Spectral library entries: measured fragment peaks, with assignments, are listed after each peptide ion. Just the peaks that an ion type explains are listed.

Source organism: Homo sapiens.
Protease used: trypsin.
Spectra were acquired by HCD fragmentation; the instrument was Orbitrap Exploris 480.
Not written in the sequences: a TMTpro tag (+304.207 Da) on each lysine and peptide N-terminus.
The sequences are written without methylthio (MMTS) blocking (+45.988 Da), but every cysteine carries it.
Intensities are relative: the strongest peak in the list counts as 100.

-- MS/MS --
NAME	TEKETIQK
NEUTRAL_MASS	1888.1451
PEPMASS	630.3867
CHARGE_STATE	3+
| Product m/z | Abund | ion |
| :-: | :-: | :-: |
| 922.543 | 17 | y5 |
| 793.503 | 21 | y4 |
| 692.458 | 18 | y3 |
| 599.353 | 23 | b5²⁺ |
| 590.343 | 12 | b5-H2O²⁺ |
| 579.379 | 59 | y2 |
| 562.348 | 18 | y2-NH3 |
| 548.826 | 14 | b4²⁺ |
| 535.301 | 15 | b2 |
| 451.320 | 100 | y1 |
| 406.264 | 22 | b1 |
| 305.215 | 98 | tag ion |
Confidence: firm

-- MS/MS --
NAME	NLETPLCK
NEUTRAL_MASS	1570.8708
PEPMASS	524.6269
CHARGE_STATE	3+
| Product m/z | Abund | ion |
| :-: | :-: | :-: |
| 810.452 | 15 | y4 |
| 762.432 | 34 | b4 |
| 744.422 | 27 | b4-H2O |
| 734.439 | 7 | a4 |
| 713.401 | 31 | y3 |
| 661.384 | 91 | b3 |
| 644.357 | 3 | b3-NH3 |
| 633.389 | 17 | a3 |
| 600.317 | 100 | y2 |
| 532.342 | 82 | b2 |
| 504.347 | 25 | a2 |
| 451.320 | 41 | y1 |
| 419.258 | 100 | b1 |
| 391.263 | 8 | a1 |
| 305.215 | 30 | tag ion |
| 211.145 | 16 | internal-PL |
| 199.108 | 3 | internal-TP |
| 183.149 | 66 | internal-PL-CO |
| 171.113 | 7 | internal-TP-CO |
Confidence: firm

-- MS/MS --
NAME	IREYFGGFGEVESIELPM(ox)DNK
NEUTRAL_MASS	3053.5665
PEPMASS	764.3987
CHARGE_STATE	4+
| Product m/z | Abund | ion |
| :-: | :-: | :-: |
| 1460.756 | 28 | b10 |
| 888.450 | 43 | b13²⁺ |
| 879.445 | 55 | b13-H2O²⁺ |
| 860.481 | 51 | y5-CH4SO |
| 844.933 | 54 | b12²⁺ |
| 730.878 | 100 | b10²⁺ |
| 680.392 | 36 | y3 |
| 666.357 | 25 | b9²⁺ |
| 637.846 | 14 | b8²⁺ |
| 565.364 | 24 | y2 |
| 462.743 | 65 | y5²⁺ |
| 451.320 | 58 | y1 |
| 431.244 | 14 | y5-CH4SO²⁺ iso1 |
| 430.745 | 14 | y5-CH4SO²⁺ |
| 418.298 | 15 | b1 |
| 360.125 | 16 | internal-PM(ox)D |
| 305.215 | 62 | tag ion |
| 245.096 | 23 | internal-PM(ox) |
| 229.119 | 14 | internal-EV |
| 217.082 | 13 | internal-ES |
| 201.123 | 14 | internal-SI |
| 173.129 | 25 | internal-SI-CO |
| 136.076 | 29 | imm(Y) |
| 120.081 | 37 | imm(F) |
Confidence: firm